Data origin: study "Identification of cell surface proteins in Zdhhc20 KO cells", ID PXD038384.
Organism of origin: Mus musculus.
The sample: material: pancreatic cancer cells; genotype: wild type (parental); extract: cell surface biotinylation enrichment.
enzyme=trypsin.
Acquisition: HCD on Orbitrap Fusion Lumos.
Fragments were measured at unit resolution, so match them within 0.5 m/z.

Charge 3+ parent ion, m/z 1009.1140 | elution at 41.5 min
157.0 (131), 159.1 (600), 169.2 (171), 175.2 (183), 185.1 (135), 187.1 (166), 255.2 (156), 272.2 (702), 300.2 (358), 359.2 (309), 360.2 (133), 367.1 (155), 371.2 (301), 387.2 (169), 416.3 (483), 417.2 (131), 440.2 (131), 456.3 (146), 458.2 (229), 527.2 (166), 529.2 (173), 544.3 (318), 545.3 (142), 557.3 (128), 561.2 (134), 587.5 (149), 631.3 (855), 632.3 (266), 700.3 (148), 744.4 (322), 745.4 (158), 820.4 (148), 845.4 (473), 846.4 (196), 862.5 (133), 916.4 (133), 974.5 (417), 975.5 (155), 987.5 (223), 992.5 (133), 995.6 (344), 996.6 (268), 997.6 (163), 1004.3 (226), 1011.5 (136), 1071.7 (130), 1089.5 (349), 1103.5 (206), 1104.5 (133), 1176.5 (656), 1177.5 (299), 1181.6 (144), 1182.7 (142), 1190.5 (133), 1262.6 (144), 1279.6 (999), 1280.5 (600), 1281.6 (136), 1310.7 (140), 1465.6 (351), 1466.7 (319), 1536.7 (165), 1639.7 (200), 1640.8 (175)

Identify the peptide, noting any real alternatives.
GVNSCQQCLAVSPVCAWCSDETLSQGSPR
Conf.: 99%
Other possibilities: nothing close

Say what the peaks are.
1279.6 y12; 631.3 y6; 272.2 y2; 1176.5 y11; 159.1 imm. W; 1280.5 y12 M+1; 416.3 y4; 845.4 y8; 974.5 y9; 1465.6 y13; 1089.5 y10; 744.4 y7; 1466.7 y13 M+1; 544.3 y5; 359.2 y3; 1177.5 y11 M+1; 632.3 y6 M+1; 1004.3 b10; 987.5 b10-NH3; 1103.5 b11 or y21^2; 1639.7 y15; 846.4 y8 M+1; 175.2 y1; 1640.8 y15 M+1; 527.2 y5-NH3; 1536.7 y14; 255.2 y2-NH3; 975.5 y9 M+1; 700.3 b7-NH3; 820.4 b8 or y15^2; 1262.6 y12-NH3; 545.3 y5 M+1; 1011.5 y19^2; 561.2 a6; 1190.5 b12; 916.4 b9-NH3 or b18-H2O^2; 157.0 b2; 417.2 y4 M+1

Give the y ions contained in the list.
y1, y2, y3, y4, y5, y6, y7, y8, y9, y10, y11, y12, y13, y14, y15 and y19.